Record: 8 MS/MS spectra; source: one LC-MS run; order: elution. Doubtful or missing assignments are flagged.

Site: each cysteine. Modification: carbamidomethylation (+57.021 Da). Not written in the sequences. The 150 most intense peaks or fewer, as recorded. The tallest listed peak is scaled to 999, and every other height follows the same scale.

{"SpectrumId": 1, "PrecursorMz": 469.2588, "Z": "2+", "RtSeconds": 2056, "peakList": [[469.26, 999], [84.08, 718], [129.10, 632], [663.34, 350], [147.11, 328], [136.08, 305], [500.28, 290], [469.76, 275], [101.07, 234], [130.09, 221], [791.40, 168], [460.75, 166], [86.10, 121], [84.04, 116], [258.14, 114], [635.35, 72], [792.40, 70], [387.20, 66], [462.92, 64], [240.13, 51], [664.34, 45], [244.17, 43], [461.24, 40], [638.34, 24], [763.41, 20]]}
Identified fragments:
- y1, 147.11
- b3, 387.20
- b4, 500.28
- b5, 663.34
- b6, 791.40
- y1-H2O, 129.10
- y1-NH3, 130.09
- y2-NH3, 258.14
- a5, 635.35
- a6, 763.41
- precursor-NH3++, 460.75
- precursor++, 469.26
- immonium E-H2O, 84.04
- immonium K-NH3, 84.08
- immonium L/I, 86.10
- immonium Q, 101.07
- immonium Y, 136.08
- precursor-NH3++ iso1, 461.24
- precursor++ iso1, 469.76
- b5 iso1, 664.34
Match: RTELYQK
Posterior probability: 80%

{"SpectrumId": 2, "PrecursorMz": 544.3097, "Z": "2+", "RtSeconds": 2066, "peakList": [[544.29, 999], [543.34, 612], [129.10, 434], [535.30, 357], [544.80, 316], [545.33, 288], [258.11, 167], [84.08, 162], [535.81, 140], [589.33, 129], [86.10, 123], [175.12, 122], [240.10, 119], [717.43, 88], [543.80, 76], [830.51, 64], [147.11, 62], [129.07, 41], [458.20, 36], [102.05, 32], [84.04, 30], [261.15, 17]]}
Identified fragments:
- y1, 147.11
- y2, 261.15
- y5, 589.33
- y6, 717.43
- y7, 830.51
- b2, 258.11
- y1-H2O, 129.10
- b2-H2O, 240.10
- a1, 102.05
- precursor-H2O++, 535.30
- immonium E-H2O, 84.04
- immonium K-NH3, 84.08
- immonium L/I, 86.10
- precursor-H2O++ iso1, 535.81
Match: EQIKTLNNK
Posterior probability: 95%

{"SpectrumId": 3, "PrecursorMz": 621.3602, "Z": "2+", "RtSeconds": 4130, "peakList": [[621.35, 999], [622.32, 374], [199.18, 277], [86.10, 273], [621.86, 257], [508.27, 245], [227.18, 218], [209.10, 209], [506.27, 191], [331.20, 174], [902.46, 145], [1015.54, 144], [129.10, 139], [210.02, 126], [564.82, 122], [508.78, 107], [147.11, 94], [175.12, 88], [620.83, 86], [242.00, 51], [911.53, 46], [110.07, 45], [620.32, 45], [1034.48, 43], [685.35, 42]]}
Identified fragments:
- y1, 147.11
- y3, 331.20
- y9, 902.46
- y10, 1015.54
- y10++, 508.27
- y11++, 564.82
- b2, 227.18
- b9, 911.53
- y1-H2O, 129.10
- a2, 199.18
- immonium L/I, 86.10
- y10++ iso1, 508.78
Match: LLLGDKAAEPSK
Posterior probability: 90%

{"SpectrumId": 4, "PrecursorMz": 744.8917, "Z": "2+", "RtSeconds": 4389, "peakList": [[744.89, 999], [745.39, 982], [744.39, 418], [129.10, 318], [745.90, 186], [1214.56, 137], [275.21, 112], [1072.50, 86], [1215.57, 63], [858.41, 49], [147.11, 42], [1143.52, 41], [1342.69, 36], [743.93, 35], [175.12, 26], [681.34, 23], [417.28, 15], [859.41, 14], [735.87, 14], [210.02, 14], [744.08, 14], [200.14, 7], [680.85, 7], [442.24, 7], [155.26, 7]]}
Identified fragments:
- y1, 147.11
- y2, 275.21
- b4, 442.24
- b10, 1143.52
- b11, 1214.56
- b12, 1342.69
- y1-H2O, 129.10
- precursor-H2O++, 735.87
- precursor++, 744.89
- precursor++ iso1, 745.39
- precursor++ iso2, 745.90
- b11 iso1, 1215.57
Match: GRVEWVDVDSAKK
Posterior probability: 60%

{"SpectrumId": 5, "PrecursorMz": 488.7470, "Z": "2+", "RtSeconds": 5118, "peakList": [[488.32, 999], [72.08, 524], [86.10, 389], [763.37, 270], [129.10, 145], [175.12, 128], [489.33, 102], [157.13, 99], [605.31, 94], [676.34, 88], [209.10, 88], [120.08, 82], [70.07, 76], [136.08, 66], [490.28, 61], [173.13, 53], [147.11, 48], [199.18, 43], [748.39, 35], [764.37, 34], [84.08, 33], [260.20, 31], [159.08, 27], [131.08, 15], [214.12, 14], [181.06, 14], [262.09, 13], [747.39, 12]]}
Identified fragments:
- y1, 175.12
- y5, 605.31
- y6, 676.34
- y7, 763.37
- b3, 214.12
- int(SA-CO), 131.08
- int(SA), 159.08
- immonium V, 72.08
- immonium L/I, 86.10
- y7 iso1, 764.37
Match: GGVSADMALR
Posterior probability: 80%

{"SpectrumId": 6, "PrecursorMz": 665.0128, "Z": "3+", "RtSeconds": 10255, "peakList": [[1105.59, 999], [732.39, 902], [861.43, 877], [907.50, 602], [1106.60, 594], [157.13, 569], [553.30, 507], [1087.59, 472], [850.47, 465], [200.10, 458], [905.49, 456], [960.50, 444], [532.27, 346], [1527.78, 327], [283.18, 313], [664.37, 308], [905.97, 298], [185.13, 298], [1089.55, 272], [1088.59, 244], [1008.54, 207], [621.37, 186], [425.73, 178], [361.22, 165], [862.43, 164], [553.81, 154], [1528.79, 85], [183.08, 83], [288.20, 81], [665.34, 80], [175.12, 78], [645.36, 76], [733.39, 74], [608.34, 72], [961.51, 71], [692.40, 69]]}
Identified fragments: no assignments
Match: not identified

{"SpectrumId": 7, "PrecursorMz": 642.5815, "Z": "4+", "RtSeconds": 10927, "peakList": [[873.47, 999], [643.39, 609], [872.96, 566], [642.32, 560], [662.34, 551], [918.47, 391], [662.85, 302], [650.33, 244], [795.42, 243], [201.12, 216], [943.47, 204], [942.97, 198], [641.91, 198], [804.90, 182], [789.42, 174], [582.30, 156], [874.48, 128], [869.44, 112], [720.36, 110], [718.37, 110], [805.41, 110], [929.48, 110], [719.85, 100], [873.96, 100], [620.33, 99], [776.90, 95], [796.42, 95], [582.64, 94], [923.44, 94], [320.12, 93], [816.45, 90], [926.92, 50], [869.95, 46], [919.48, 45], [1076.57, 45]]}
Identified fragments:
- y12++, 662.34
- y15++, 869.44
- y16++, 942.97
- b2, 201.12
- b18+++, 650.33
- y12++ iso1, 662.85
- y15++ iso1, 869.95
- y16++ iso1, 943.47
Match: LSNTPAVFWLDPARAHDGVMIEK
Posterior probability: 90%

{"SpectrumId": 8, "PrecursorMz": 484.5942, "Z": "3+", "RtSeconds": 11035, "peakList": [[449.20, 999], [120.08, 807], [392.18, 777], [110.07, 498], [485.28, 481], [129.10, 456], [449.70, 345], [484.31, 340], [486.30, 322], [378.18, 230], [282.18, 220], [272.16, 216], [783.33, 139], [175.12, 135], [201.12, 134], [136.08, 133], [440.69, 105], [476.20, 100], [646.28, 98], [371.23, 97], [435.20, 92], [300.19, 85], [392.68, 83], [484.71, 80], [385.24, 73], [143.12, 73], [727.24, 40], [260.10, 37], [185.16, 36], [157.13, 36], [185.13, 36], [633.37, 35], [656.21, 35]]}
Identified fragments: no assignments
Match: no peptide assigned

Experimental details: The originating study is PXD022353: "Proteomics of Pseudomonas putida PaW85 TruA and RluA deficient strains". The biological source of the sample is Pseudomonas putida KT2440. Sample conditions: strain: PaW85 (KT2440 isogenic); material: whole cells; genotype: rluA deletion; medium: M9 glucose + casamino acids; time: mid-log phase. Enzyme: trypsin. Mass spectrometer used: LTQ Orbitrap XL.